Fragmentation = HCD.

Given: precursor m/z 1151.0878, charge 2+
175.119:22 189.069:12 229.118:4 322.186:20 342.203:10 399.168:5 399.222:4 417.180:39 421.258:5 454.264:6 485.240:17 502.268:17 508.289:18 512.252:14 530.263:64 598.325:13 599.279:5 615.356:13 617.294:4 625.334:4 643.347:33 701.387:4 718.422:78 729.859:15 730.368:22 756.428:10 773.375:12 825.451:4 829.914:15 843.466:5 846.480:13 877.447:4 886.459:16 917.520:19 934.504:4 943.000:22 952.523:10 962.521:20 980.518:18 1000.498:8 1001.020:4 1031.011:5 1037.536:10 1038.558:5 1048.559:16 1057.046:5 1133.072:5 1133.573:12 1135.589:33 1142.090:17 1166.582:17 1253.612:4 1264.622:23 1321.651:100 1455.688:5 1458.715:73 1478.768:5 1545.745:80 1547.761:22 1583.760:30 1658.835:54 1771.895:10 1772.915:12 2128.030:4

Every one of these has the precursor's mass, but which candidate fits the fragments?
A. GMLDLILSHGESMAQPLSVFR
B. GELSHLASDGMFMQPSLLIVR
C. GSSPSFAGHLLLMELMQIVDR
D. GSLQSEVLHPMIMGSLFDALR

GMLDLILSHGESMAQPLSVFR, choice A. In terms of matched b and y ions, the counts are 33 for A, 1 for B, 1 for C and 2 for D.

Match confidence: 99%
Peak assignments: 175.119 is y1, 189.069 is b2, 229.118 is int(LD), 322.186 is y2, 342.203 is int(LDL), 399.168 is b4-H2O, 417.180 is b4, 421.258 is y3, 502.268 is a5, 508.289 is y4, 512.252 is b5-H2O, 530.263 is b5, 625.334 is b6-H2O, 643.347 is b6, 701.387 is y6-NH3, 718.422 is y6, 729.859 is y13^2, 756.428 is b7, 773.375 is y14^2, 825.451 is b8-H2O, 829.914 is y15^2, 843.466 is b8, 846.480 is y7, 877.447 is y16-H2O^2, 886.459 is y16^2, 917.520 is y8, 943.000 is y17^2, 952.523 is a9, 962.521 is b9-H2O, 980.518 is b9, 1037.536 is b10, 1048.559 is y9, 1057.046 is y19^2, 1135.589 is y10, 1142.090 is parent-H2O^2, 1166.582 is b11, 1253.612 is b12, 1264.622 is y11, 1321.651 is y12, 1455.688 is b14, 1458.715 is y13, 1545.745 is y14, 1583.760 is b15, 1658.835 is y15, 1771.895 is y16